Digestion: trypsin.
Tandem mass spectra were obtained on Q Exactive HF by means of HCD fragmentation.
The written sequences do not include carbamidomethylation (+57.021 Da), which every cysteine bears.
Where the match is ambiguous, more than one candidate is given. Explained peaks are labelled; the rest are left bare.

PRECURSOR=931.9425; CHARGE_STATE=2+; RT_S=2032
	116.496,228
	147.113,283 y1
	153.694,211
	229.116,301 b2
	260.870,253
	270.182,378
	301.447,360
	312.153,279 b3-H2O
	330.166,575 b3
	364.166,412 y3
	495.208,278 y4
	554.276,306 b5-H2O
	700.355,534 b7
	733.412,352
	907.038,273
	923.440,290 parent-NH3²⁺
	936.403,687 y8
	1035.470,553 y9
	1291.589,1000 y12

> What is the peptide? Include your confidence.
VETLEGAQVNAQQMGCK
Reliability: very high, 99%